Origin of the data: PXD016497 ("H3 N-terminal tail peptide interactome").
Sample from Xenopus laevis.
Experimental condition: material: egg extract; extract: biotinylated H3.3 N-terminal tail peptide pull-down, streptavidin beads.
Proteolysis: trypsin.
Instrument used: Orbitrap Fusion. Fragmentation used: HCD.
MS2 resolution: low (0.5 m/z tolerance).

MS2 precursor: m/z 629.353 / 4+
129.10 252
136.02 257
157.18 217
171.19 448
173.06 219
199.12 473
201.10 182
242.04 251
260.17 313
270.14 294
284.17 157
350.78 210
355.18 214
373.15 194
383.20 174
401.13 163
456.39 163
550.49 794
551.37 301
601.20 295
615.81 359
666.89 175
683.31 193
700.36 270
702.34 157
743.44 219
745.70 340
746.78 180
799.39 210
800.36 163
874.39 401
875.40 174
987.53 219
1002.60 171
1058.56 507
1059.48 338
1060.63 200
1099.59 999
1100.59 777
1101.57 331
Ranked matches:
1. LSSNAQVVLLSATMPADVLEVTKK (probable, 90%)
PTMs: none
Monoisotopic mass: 2513.3775 Da
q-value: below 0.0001
Order not shown by the fragments: L1-S2, N4-Q6, A12-T13, A16-K24
Fragment ions: 1099.59 (y10), 550.49 (y10++), 1100.59 (y10 13C), 615.81 (y11++), 745.70 (y14++), 260.17 (a3), 601.20 (b6), 270.14 (b3-H2O), 700.36 (b7), 129.10 (y1-H2O), 743.44 (y21+++), 173.06 (a2), 799.39 (b8), 683.31 (b7-NH3), 201.10 (b2), 1002.60 (y9), 702.34 (y13++)